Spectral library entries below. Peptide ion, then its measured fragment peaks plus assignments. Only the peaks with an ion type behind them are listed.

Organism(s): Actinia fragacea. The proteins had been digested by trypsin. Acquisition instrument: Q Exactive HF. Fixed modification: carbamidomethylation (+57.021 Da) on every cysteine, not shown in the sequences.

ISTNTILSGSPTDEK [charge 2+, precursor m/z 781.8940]
* (129.102,14) y1-H2O
* (183.112,12) b2-H2O
* (201.123,16) b2
* (216.097,29) internal TN
* (276.154,14) y2
* (284.159,13) b3-H2O
* (458.220,21) y9-H2O++
* (499.249,28) b5-H2O
* (589.278,48) y5
* (612.331,14) b6-H2O
* (733.335,31) y7
* (820.364,71) y8
* (933.446,100) y9
* (1046.526,37) y10
* (1147.580,17) y11
Certainty: fairly high, 90%

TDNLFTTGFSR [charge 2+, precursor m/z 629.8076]
* (120.080,33) F immonium
* (175.118,12) y1
* (189.086,8) a2
* (200.138,17) internal NL-CO
* (217.081,24) b2
* (228.133,7) internal NL
* (230.076,7) internal DN
* (262.149,5) y2
* (303.129,5) a3
* (313.113,5) b3-H2O
* (331.123,42) b3
* (343.159,4) internal DNL
* (409.218,4) y3
* (416.212,11) a4
* (444.207,12) b4
* (466.238,15) y4
* (567.285,23) y5
* (668.333,69) y6
* (797.390,8) y7-H2O
* (798.380,5) y7-NH3
* (815.400,100) y7
* (928.483,20) y8
* (1025.500,4) y9-NH3
* (1042.524,17) y9
Certainty: high, 99%

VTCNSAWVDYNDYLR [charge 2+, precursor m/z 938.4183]
* (133.043,27) C(cam) immonium
* (136.075,13) Y immonium
* (175.118,13) y1
* (275.080,18) internal CN
* (343.143,9) b3-H2O
* (451.263,16) y3
* (843.393,36) y6
* (958.421,77) y7
* (1057.491,78) y8
* (1243.568,100) y9
* (1314.607,24) y10
* (1401.639,35) y11
* (1515.674,24) y12
Certainty: high, 99%

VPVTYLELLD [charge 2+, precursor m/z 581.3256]
* (102.055,11) E immonium
* (134.044,34) y1
* (197.127,20) b2
* (247.128,42) y2
* (280.164,13) internal PVT-H2O
* (298.174,12) internal PVT
* (356.215,8) internal LEL
* (378.199,9) internal TYL
* (461.236,15) internal PVTY
* (560.304,19) b5
* (574.318,25) internal PVTYL
* (645.395,12) a6
* (673.388,23) b6
* (703.363,64) internal PVTYLE
* (784.417,13) b7-H2O
* (802.431,100) b7
* (915.511,14) b8
Certainty: fairly high, 95%

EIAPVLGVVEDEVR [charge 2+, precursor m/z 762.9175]
* (102.055,8) a1
* (169.096,12) internal AP
* (169.133,52) internal PV-CO
* (175.118,13) y1
* (197.128,50) internal PV
* (201.123,20) internal VE-CO
* (215.138,40) a2
* (225.122,12) b2-H2O
* (229.117,22) internal VE
* (243.133,25) b2
* (268.164,13) internal APV
* (274.187,9) y2
* (310.211,18) internal PVL
* (367.233,9) internal PVLG
* (403.229,12) y3
* (606.332,16) y11++
* (647.296,9) y5
* (746.364,30) y6
* (845.432,12) y7
* (902.453,100) y8
* (1015.536,69) y9
* (1114.596,12) y10
* (1211.659,46) y11
* (1282.687,13) y12
* (1283.692,15) y12 13C
Certainty: high, 99%